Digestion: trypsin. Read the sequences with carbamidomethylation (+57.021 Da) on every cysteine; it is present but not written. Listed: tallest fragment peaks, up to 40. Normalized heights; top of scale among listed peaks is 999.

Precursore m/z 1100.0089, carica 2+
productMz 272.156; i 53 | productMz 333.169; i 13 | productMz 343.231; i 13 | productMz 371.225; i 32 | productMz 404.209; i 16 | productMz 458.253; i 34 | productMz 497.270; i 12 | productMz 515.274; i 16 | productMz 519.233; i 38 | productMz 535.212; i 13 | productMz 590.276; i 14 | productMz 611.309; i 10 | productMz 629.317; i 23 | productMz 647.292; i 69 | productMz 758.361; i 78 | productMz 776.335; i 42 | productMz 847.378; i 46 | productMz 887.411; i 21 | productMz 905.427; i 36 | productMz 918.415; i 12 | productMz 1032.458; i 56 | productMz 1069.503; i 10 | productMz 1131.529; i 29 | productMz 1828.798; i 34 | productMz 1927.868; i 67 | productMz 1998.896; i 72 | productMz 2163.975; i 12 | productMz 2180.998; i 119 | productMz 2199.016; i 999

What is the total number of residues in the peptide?
The peptide has 22 residues.

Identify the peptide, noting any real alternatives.
TVAVSGNEFYVNAAEGADADAK
How sure: almost certain

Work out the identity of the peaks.
272.156 is b3; 333.169 is y3; 343.231 is a4; 371.225 is b4; 404.209 is y4; 458.253 is b5; 497.270 is b6-H2O; 515.274 is b6; 519.233 is y5; 590.276 is y6; 611.309 is b7-H2O; 629.317 is b7; 647.292 is y7; 758.361 is b8; 776.335 is y8; 847.378 is y9; 887.411 is b9-H2O; 905.427 is b9; 918.415 is y10; 1032.458 is y11; 1131.529 is y12; 1828.798 is y18; 1927.868 is y19; 1998.896 is y20

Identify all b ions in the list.
b3, b4, b5, b6, b7, b8 and b9.

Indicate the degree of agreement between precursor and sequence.
From the calculated m/z, 1100.0137, an error of -4.3 ppm follows.